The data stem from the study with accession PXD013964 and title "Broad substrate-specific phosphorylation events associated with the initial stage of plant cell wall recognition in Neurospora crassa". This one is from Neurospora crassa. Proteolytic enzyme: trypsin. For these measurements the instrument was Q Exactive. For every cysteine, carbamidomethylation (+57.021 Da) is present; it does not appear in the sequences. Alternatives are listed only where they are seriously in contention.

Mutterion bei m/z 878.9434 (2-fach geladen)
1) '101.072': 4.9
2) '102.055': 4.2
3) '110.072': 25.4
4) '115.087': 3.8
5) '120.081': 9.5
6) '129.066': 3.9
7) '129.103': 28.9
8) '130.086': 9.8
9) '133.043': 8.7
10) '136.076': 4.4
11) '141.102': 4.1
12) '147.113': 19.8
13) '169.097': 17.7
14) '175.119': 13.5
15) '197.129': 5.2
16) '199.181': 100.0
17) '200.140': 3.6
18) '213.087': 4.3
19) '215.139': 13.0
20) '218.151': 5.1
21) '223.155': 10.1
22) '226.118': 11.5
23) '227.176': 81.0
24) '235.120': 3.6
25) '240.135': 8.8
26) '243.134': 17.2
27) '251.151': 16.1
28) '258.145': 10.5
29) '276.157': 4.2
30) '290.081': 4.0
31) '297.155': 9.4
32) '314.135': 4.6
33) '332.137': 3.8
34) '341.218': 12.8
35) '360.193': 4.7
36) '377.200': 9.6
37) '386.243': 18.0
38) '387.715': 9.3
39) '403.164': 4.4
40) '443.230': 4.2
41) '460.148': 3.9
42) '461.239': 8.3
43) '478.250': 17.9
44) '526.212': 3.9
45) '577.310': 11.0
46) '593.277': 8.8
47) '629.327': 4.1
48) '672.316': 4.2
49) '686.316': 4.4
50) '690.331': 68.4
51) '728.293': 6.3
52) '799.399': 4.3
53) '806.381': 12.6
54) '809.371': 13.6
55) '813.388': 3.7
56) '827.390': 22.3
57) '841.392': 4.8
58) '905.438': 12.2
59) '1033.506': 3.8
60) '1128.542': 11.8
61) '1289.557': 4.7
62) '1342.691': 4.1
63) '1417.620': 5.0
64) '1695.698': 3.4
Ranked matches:
* LIIECSTIHPDTTEK | 99%
Calculated mass: 1755.8713 Da; Cleavages seen: 10 of 14; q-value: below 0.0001; Protein match: 6-phosphogluconate dehydrogenase 2 (NCU11370, A7UX45); Protein positions: 95-109; Order taken from the database: E4-C5, S6-I8
Explained peaks: 102.055 [immonium E] | 110.072 [immonium H] | 129.103 [y1-H2O] | 130.086 [y1-NH3] | 133.043 [immonium C(cam)] | 147.113 [y1] | 197.129 [int. TI-H2O] | 199.181 [a2] | 213.087 [int. PD] | 215.139 [int. TI] | 223.155 [int. IH-CO] | 227.176 [b2] | 235.120 [int. HP] | 243.134 [int. IE] | 251.151 [int. IH] | 258.145 [y2-H2O] | 276.157 [y2] | 290.081 [int. EC] | 314.135 [int. PDT] | 377.200 [y3] | 403.164 [int. IEC] | 478.250 [y4] | 593.277 [y5] | 629.327 [b5] | 672.316 [y6-H2O] | 690.331 [y6] | 799.399 [b7-H2O] | 809.371 [y7-H2O] | 813.388 [y14-H2O^2] | 827.390 [y7] | 1128.542 [y10] | 1417.620 [y12]